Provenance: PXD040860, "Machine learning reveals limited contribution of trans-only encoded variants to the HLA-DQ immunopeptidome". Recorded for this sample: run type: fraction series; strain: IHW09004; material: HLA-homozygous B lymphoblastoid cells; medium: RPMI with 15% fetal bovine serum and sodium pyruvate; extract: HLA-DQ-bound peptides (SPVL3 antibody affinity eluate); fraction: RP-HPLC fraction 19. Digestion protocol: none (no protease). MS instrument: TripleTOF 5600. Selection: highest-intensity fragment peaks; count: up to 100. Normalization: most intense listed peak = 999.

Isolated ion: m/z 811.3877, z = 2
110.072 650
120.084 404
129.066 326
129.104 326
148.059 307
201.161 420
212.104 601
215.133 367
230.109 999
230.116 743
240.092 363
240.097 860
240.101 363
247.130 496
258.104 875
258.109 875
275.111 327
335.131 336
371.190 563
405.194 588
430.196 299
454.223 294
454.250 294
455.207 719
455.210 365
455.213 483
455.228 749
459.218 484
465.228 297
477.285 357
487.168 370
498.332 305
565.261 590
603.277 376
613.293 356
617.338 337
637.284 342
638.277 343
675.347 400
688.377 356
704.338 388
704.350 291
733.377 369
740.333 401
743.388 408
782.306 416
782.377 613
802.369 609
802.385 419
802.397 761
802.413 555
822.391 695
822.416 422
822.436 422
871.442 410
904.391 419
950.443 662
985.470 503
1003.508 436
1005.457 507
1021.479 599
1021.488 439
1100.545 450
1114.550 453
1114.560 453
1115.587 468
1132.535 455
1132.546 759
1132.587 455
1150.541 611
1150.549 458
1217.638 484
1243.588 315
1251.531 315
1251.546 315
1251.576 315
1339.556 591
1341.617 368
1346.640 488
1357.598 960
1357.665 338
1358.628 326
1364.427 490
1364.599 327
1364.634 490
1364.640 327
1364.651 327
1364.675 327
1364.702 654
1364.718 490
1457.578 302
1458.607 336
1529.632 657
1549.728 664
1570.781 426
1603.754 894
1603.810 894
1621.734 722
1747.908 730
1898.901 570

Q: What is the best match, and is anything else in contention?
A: QELTEAQKGFQDVE
Estimated confidence: 0.99

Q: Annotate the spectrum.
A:
  148.059 y1+
  230.116 a2+
  240.097 b2-H2O+
  247.130 y2+
  258.109 b2+
  371.190 b3+
  454.223 b4-H2O+
  455.213 b4-NH3+
  637.284 y5+
  782.377 b7-H2O+
  802.385 prec-H2O++
  822.391 y7+
  950.443 y8+
  985.470 b9+
  1021.488 y9+
  1114.550 b10-H2O+
  1132.535 y10-H2O+
  1132.546 b10+
  1150.541 y10+
  1243.588 b11-NH3+
  1251.576 y11+
  1346.640 y12-H2O+
  1357.665 b12-H2O+
  1358.628 b12-NH3+
  1364.675 y12+

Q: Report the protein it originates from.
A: Bone marrow stromal antigen 2 (BST2, Q10589), residues 72 to 85.

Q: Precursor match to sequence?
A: Error in ppm: -1.4 (calculated m/z 811.3888).

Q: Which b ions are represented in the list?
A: b2, b3, b9 and b10.